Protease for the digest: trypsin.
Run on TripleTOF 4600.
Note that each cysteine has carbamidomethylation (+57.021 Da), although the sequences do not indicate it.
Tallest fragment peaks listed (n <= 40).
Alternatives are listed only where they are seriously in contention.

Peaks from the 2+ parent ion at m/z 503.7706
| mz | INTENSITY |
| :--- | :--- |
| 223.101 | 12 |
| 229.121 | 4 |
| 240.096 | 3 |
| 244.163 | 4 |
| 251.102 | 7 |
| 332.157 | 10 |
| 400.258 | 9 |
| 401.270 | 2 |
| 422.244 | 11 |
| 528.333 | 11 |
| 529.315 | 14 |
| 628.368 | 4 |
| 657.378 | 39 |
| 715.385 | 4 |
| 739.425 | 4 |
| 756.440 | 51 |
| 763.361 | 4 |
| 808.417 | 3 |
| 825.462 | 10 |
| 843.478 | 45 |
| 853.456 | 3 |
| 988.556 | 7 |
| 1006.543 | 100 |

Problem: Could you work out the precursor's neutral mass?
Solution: The expression (m/z − 1.00728) × 2 evaluates to 1005.527 Da.

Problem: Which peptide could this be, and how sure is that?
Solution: YSVEQRPK 0.99

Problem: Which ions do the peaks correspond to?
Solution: 229.121 internal-VE; 244.163 y2; 251.102 b2; 332.157 b3-18; 422.244 y7(2+); 528.333 y4; 657.378 y5; 739.425 y6-17; 756.440 y6; 763.361 b6; 825.462 y7-18; 843.478 y7; 1006.543 p